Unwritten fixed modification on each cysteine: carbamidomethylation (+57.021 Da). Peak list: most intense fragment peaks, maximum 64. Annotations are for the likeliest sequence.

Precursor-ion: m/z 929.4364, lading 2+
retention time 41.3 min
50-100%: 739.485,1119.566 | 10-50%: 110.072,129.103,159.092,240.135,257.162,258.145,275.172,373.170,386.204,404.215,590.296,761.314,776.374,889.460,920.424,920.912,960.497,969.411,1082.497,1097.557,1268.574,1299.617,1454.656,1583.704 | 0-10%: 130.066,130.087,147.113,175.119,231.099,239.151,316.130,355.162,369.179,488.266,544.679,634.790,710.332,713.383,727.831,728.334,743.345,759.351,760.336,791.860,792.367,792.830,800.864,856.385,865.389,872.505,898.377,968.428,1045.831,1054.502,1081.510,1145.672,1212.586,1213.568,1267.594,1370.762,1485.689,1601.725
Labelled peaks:
147.113 → y1
275.172 → y2
404.215 → y3
590.296 → y4
776.374 → y5
889.460 → y6
960.497 → y7
1097.557 → y8
1212.586 → y9
1299.617 → y10
1485.689 → y11
743.345 → y11++
800.864 → y12++
865.389 → y13++
258.145 → b2
373.170 → b3
761.314 → b6
898.377 → b7
969.411 → b8
1082.497 → b9
1268.574 → b10
634.790 → b10++
1454.656 → b11
727.831 → b11++
1583.704 → b12
856.385 → b13++
129.103 → y1-H2O
130.087 → y1-NH3
257.162 → y2-H2O
386.204 → y3-H2O
759.351 → y5-NH3
791.860 → y12-H2O++
240.135 → b2-H2O
355.162 → b3-H2O
1054.502 → a9
920.424 → prec-H2O++
920.912 → prec-NH3++
316.130 → WE internal
110.072 → imm. H
159.092 → imm. W
728.334 → b11++ isotope
792.367 → y12-H2O++ isotope
Peptide candidates: {"KQ[+0.9840]DWSDHAIWWEQK": "99%"}
PTMs: deamidation on Q2 | Calculated monoisotopic mass: 1856.8482 Da | Error: +5.4 ppm | Species: Homo sapiens | Observed mass: 1856.858 Da

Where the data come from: The sample was sourced from Homo sapiens. For digestion, trypsin was used. MS2 fragmentation method: HCD.